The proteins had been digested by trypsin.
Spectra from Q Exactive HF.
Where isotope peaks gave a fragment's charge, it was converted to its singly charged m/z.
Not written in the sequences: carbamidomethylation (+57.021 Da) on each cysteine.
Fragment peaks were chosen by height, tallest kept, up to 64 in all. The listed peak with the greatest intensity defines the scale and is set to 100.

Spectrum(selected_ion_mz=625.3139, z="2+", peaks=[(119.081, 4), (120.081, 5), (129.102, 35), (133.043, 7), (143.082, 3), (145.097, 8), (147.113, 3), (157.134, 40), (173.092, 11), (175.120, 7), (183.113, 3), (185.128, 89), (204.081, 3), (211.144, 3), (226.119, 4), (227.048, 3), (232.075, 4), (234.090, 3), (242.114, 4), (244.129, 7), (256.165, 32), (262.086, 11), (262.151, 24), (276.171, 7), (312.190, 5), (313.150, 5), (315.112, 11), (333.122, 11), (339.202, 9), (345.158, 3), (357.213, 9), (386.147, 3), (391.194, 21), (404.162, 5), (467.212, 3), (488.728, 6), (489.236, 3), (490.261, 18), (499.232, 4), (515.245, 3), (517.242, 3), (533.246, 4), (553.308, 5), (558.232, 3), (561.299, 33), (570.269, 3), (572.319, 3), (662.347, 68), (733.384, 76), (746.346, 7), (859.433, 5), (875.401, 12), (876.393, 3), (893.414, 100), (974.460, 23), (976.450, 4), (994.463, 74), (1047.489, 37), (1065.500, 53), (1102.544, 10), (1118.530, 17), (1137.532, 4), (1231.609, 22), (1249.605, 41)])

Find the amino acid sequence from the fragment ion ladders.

The precursor's neutral mass is 1248.613 Da, given m/z 625.3139 and charge 2+.

Stepping through the y ions from the C-terminus, beginning from water plus a proton (19.018):
y1 175.120: +156.102 = R
y2 262.151: +87.031 = S
y3 391.194: +129.043 = E
y4 490.261: +99.067 = V
y5 561.299: +71.038 = A
y6 662.347: +101.048 = T
y7 733.384: +71.037 = A
y8 893.414: +160.030 = C(+57.02)
y9 994.463: +101.049 = T
y10 1065.500: +71.037 = A
End of the y ladder to MH+: 184.12 = a gap that may be A + L/I (this step gives no order)

b ions, from the N-terminus, starting at a proton (1.007):
b2 185.128: +184.121 = a gap that may be A + L/I (this step gives no order)
b3 256.165: +71.037 = A
b4 357.213: +101.048 = T
b5 517.242: +160.029 = C(+57.02)
b? 859.433: +342.191 = a gap that may be R + W (this step gives no order)
End of the b ladder to MH+ - H2O: 372.18 = a mass that would fit W + W

Combined: {184.121}ATCATAVESR. These steps give only the mass of each gap.

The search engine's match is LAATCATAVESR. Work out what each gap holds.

Gap 184.121 -> LA (184.121)
Whole peptide: calculated 1248.613 Da, measured 1248.613.

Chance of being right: 99%
Peak labels: 133.043 -> immonium C(cam) | 143.082 -> internal AA | 145.097 -> internal AT-CO | 157.134 -> a2 | 173.092 -> internal AT | 175.120 -> y1 | 185.128 -> b2 | 204.081 -> internal CA-CO | 226.119 -> internal AAT-H2O | 232.075 -> internal CA | 234.090 -> internal TC-CO | 244.129 -> internal AAT | 256.165 -> b3 | 262.086 -> internal TC | 262.151 -> y2 | 315.112 -> internal ATC-H2O | 333.122 -> internal ATC | 339.202 -> b4-H2O | 357.213 -> b4 | 391.194 -> y3 | 404.162 -> internal AATC | 488.728 -> y9-H2O++ | 490.261 -> y4 | 499.232 -> b5-H2O | 517.242 -> b5 | 561.299 -> y5 | 570.269 -> b6-H2O | 662.347 -> y6 | 733.384 -> y7 | 859.433 -> b9 | 875.401 -> y8-H2O | 876.393 -> y8-NH3 | 893.414 -> y8 | 976.450 -> y9-H2O | 994.463 -> y9 | 1047.489 -> y10-H2O | 1065.500 -> y10 | 1118.530 -> y11-H2O